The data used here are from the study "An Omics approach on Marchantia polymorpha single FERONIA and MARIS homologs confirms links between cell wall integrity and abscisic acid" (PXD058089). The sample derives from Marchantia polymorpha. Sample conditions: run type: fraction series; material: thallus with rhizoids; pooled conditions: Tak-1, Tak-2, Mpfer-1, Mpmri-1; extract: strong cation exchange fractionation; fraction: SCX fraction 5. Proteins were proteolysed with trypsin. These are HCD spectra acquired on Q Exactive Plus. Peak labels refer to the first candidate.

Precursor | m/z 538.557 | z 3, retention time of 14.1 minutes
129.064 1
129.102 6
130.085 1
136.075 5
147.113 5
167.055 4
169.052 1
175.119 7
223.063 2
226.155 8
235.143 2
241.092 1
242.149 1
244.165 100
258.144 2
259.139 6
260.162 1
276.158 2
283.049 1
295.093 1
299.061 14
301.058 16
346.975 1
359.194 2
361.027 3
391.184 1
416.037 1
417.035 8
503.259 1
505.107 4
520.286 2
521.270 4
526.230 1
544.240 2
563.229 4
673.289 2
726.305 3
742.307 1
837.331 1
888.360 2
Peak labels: y1 +K = 147.113, y2 +E = 276.158, y3 +D = 391.184, y5 +GD = 563.229, y6 +Y = 726.305, b4 = 544.240, b5 +E = 673.289, b7 +SQ = 888.360, b8²⁺ +Y = 526.230, y1-H2O = 129.102, y1-NH3 = 130.085, y2-H2O = 258.144, y7-NH3 = 837.331, b6-H2O = 742.307, imm. Y = 136.075
Leading candidate: EREEESQYGDDEK
Assignment confidence: 0.90
Elemental formula: C64H96N18O31 | Explained intensity: 17% | Source protein: Uncharacterized protein (AXG93_223s1080, A0A176W730) | Position in protein: 141-153 | Order taken from the database: E1-E4, S6-Q7, G9-D10